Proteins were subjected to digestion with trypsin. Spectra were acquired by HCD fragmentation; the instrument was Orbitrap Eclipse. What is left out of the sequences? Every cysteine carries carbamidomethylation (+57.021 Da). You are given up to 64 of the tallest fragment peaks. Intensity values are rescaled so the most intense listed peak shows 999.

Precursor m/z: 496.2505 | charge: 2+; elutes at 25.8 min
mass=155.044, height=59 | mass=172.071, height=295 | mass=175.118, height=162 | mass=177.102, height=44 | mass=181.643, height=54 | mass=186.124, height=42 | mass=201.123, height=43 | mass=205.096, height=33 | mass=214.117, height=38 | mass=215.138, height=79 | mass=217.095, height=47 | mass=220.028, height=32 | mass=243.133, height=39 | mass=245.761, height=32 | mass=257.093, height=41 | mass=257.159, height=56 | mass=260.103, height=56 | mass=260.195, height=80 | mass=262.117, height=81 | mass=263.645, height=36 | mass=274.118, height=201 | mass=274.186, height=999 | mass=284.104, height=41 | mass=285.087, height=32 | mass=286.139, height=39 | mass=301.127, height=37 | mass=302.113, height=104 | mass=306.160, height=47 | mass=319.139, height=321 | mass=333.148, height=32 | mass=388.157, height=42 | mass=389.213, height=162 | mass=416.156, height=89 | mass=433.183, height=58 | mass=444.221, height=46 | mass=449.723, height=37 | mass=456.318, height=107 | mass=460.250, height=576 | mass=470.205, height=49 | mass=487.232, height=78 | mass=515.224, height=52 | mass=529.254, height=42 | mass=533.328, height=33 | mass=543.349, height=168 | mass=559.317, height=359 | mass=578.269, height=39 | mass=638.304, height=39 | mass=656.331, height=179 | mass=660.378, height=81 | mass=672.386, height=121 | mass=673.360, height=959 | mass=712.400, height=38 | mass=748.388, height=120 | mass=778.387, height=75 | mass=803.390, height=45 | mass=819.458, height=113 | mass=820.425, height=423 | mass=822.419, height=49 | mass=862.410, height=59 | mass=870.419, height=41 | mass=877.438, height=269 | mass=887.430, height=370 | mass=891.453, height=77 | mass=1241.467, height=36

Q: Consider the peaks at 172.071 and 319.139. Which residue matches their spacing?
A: The gap amounts to 147.068; the matching residue is phenylalanine (F) at residue mass 147.068.

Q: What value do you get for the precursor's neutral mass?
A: Applying (m/z − 1.00728) × 2 yields 990.486 Da.

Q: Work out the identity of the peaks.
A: y1 +R = 175.118, y2 +V = 274.186, y3 +D = 389.213, y4 +A = 460.250, y5 +V = 559.317, y6 +N = 673.360, y7 +F = 820.425, b2 +NG = 172.071, b3 +F = 319.139, b4 +N = 433.183, y2-17 = 257.159, y6-17 = 656.331, b2-17 = 155.044, b3-18 = 301.127, b3-17 = 302.113, b4-17 = 416.156, b5-17 = 515.224, int GF-28 = 177.102, int NV-28 = 186.124, int GF = 205.096, int NV = 214.117, int FN = 262.117, int VAD = 286.139

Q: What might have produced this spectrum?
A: NGFNVADVR, probability 99%

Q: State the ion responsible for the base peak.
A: Peak m/z 274.186 -> y2: the last 2 residues (VR), charge 1+.

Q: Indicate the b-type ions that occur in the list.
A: b2, b3 and b4.

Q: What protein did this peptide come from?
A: SAGA complex/transcription factor TFIID complex subunit TAF10 (TAF10, Q12030), residues 100 to 108.

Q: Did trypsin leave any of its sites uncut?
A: Missed cleavages: none.